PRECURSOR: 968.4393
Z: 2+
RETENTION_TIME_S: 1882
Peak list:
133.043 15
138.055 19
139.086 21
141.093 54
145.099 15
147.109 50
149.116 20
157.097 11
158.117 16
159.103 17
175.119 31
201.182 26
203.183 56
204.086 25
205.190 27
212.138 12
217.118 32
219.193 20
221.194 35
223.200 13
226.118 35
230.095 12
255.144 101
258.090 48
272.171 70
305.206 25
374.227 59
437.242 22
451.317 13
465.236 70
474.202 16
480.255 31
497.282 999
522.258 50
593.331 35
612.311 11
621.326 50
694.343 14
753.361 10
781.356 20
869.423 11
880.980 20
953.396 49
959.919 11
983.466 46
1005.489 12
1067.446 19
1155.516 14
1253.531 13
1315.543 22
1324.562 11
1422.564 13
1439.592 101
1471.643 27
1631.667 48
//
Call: [iTRAQ8plex]-C[Carbamidomethyl]GVC[Carbamidomethyl]GDNWADPQPR (99%)
PTMs: an iTRAQ 8-plex tag on the N-terminus, carbamidomethylation on C1 and carbamidomethylation on C4
Calculated mass: 1934.8670 Da
Intensity explained: 72%
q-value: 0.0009
Measured neutral mass: 1934.864 Da
Order taken from the database: G5-D6, P11-Q12
Marked peaks: 133.043 immonium C(cam) | 157.097 int GV | 175.119 y1 | 226.118 int PQ | 255.144 y2-17 | 272.171 y2 | 437.242 a1 | 465.236 b1 | 480.255 y4-17 | 497.282 y4 | 522.258 b2 | 593.331 a3 | 612.311 y5 | 621.326 b3 | 753.361 a4 | 781.356 b4 | 869.423 y7 | 953.396 b6 | 959.919 p-17(2+) | 983.466 y8 | 1067.446 b7 | 1155.516 y10 | 1253.531 b8 | 1315.543 y11 | 1324.562 b9 | 1422.564 b10-17 | 1439.592 b10 | 1471.643 y13

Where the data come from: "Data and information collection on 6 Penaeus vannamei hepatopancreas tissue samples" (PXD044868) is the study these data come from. The sample was taken from Penaeus vannamei. Experimental condition: material: hepatopancreas; treatment: white spot syndrome virus infection; time: 12 h post infection. Proteolysis: trypsin. Acquired on Q Exactive HF.